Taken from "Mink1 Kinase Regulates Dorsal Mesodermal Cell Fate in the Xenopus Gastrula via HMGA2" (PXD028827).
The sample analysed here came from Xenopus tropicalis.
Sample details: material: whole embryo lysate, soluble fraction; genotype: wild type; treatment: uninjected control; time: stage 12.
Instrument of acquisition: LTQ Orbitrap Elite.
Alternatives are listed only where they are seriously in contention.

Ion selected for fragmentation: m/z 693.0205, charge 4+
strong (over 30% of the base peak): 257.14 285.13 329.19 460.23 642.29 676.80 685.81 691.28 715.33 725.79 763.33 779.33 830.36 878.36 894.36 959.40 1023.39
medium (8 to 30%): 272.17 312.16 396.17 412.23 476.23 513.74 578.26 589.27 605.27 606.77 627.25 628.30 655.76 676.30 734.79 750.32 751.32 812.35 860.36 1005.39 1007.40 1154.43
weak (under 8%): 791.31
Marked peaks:
ion	m/z
y(2) +PR	272.17
y(3) +G	329.19
y(4) +M	460.23
y(5) +E	589.27
y(6) +S	676.30
y(7) +S	763.33
y(8) +D	878.36
y(9) +E	1007.40
y(10) +M(ox)	1154.43
b(2) +HF	285.13
b(11)(2+)	627.25
b(12)(2+) +G	655.76
b(13)(2+) +A	691.28
b(14)(2+) +S	734.79
y(3)-17	312.16
y(8)-18	860.36
b(3)-18	396.17
b(10)-98(2+)	513.74
b(11)-98(2+)	578.26
b(12)-98(2+)	606.77
b(13)-98(2+)	642.29
b(14)-98(2+)	685.81
b(14)-18(2+)	725.79
a(2)	257.14
Hits: {"HFES(ph)TGRASAEGASM(ox)M(ox)EDSSEMGPR": 0.45, "HFES(ph)TGRASAEGASMM(ox)EDSSEM(ox)GPR": 0.20, "HFES(ph)TGRASAEGASM(ox)MEDSSEM(ox)GPR": 0.15, "HFESTGRAS(ph)AEGASM(ox)MEDSSEM(ox)GPR": 0.10}
These differ only in where the modification sits.
Precursor neutral mass: 2768.053 Da